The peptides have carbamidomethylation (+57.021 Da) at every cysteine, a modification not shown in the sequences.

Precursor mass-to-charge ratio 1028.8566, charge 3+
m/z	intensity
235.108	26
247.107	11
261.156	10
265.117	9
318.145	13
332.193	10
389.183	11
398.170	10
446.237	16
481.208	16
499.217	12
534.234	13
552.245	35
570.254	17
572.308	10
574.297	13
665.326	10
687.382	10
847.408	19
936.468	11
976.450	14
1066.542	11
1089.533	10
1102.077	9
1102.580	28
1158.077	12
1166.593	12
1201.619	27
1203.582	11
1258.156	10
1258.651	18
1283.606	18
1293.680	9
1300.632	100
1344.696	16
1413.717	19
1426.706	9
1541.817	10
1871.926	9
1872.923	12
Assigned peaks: 235.108 (b2), 247.107 (int YT-H2O), 261.156 (y2), 265.117 (int YT), 332.193 (y3), 398.170 (b3), 446.237 (y4), 481.208 (b4-H2O), 499.217 (b4), 552.245 (b5-H2O), 570.254 (b5), 574.297 (y5), 665.326 (b6-H2O), 687.382 (y6), 847.408 (y7), 936.468 (y16++), 976.450 (y8), 1066.542 (y18++), 1089.533 (y9), 1102.077 (y19++), 1201.619 (y21++), 1203.582 (y10), 1258.156 (y22++), 1258.651 (y22++ isotope), 1293.680 (y23++), 1413.717 (y12), 1541.817 (y13), 1871.926 (y16), 1872.923 (y16 isotope)
Proposed peptide: SFYTAIAQAFLSNEKLPNLECIQNANK
Confidence: 99%
Close rivals: -
Modifications: only the fixed ones
Formula: C137H214N36O43S
Precursor error: +3.0 ppm
Intensity explained: 62%
Bonds covered: 19 of 26
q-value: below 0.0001
Protein match: E3 ubiquitin-protein ligase UBR5 (UBR5, O95071)

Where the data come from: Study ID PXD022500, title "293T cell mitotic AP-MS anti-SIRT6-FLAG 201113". The sample is from Homo sapiens. Sample conditions: strain: HEK293T; material: cells; treatment: paclitaxel (mitotic arrest); time: mitosis; medium: DMEM with 10% fetal bovine serum; extract: anti-FLAG immunoprecipitation, in-gel digest. For digestion, trypsin was used. Precursors were fragmented using HCD; instrument: Q Exactive HF.